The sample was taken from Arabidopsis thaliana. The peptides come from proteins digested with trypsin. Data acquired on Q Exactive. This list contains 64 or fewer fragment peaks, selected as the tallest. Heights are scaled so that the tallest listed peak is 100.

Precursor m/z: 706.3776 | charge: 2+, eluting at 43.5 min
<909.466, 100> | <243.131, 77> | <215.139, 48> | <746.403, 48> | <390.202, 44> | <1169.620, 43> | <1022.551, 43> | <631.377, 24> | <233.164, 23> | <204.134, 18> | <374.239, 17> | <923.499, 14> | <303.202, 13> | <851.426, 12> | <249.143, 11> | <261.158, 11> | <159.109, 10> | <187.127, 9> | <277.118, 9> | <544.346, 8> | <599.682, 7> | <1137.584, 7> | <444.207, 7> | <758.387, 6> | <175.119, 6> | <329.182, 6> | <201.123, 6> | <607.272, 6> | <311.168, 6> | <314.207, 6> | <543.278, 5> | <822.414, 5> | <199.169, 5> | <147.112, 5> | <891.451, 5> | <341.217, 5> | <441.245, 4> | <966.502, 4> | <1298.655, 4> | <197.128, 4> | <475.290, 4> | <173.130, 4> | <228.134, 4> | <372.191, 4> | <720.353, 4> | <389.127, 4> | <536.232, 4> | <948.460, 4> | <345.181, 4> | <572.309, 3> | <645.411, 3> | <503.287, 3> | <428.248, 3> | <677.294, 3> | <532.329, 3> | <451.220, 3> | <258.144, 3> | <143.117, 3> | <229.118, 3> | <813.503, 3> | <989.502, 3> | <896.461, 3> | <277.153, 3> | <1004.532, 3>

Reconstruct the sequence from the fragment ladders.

The precursor's neutral mass is 1410.741 Da, given m/z 706.3776 and charge 2+.

y ions read from the C-terminal end; the starting point is water plus a proton (19.018):
y1 147.112: +128.094 = K
y2 204.134: +57.022 = G
y3 303.202: +99.068 = V
y4 374.239: +71.037 = A
y6 544.346: +170.107 = tentatively A + V, or G + L/I, order unknown
y7 631.377: +87.031 = S
y8 746.403: +115.026 = D
y9 909.466: +163.063 = Y
y10 1022.551: +113.085 = L/I
y11 1169.620: +147.069 = F
y12 1298.655: +129.035 = E
From the last y ion to the intact peptide (MH+): 113.09 = L/I

Reading the b ions from the N-terminus, with a proton (1.007) as the start:
b2 243.131: +242.124 = tentatively E + L/I, or K + N, order unknown
b3 390.202: +147.071 = F
b4 503.287: +113.085 = L/I

These singly charged ions give only part of the sequence: LEFLYDS[170.107 Da]AVGK. Leu and Ile weigh the same, so both are written L.

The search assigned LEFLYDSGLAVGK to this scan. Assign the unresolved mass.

GL accounts for the 170.107 gap (calc. 170.106).
The whole peptide comes to 1410.739 Da, against 1410.741 measured.

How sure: very high, 99%
Peak annotations: 147.112 (y1), 204.134 (y2), 215.139 (a2), 228.134 (int(AVG)), 233.164 (int(FL-CO)), 243.131 (b2), 258.144 (int(SGL)), 261.158 (int(FL)), 277.118 (int(EF)), 277.153 (int(LY)), 303.202 (y3), 329.182 (int(SGLA)), 341.217 (int(GLAV)), 372.191 (b3-H2O), 374.239 (y4), 390.202 (b3), 475.290 (a4), 503.287 (b4), 544.346 (y6), 631.377 (y7), 746.403 (y8), 891.451 (y9-H2O), 909.466 (y9), 1004.532 (y10-H2O), 1022.551 (y10), 1169.620 (y11), 1298.655 (y12)